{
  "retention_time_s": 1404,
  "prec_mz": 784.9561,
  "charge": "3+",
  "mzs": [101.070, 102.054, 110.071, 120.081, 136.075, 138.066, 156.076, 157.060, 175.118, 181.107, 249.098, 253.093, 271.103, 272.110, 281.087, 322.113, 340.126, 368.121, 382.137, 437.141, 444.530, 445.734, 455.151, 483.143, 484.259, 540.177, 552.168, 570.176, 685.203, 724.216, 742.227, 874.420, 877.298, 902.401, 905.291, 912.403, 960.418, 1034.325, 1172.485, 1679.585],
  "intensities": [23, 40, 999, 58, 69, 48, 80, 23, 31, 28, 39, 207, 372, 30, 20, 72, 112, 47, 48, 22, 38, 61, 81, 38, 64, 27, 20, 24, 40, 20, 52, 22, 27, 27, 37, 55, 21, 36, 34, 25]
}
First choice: SDHDDDGYEM(+15.99)PDREEFQHD
Match probability: 0.99
Mods: oxidation on M10 | Chemical formula: C95H129N27O42S | Precursor mass error: -1.9 ppm | Matched intensity: 80% | Peptide ends: one end was not made by the enzyme | Order taken from the database: S1-H3, P11-D12, R13-Q17, H18-D19
Assigned peaks: 101.070 -> immonium Q | 102.054 -> immonium E | 110.071 -> immonium H | 120.081 -> immonium F | 136.075 -> immonium Y | 253.093 -> y2-H2O | 271.103 -> y2 | 322.113 -> b3-H2O | 340.126 -> b3 | 368.121 -> DHD internal | 382.137 -> y3-NH3 | 437.141 -> b4-H2O | 455.151 -> b4 | 483.143 -> DHDD internal | 552.168 -> b5-H2O | 570.176 -> b5 | 685.203 -> b6 | 724.216 -> b7-H2O | 742.227 -> b7 | 877.298 -> a8 | 905.291 -> b8 | 960.418 -> y7 | 1034.325 -> b9 | 1172.485 -> y9

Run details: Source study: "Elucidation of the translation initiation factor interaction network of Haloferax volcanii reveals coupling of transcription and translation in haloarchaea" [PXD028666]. organism=Haloferax volcanii. The sample: material: cytoplasmic extract, nickel affinity eluate; extract: His6-tag co-affinity isolation, tryptic digest. Protease: trypsin. Fragmentation was carried out by HCD, with LTQ Orbitrap Velos as the instrument.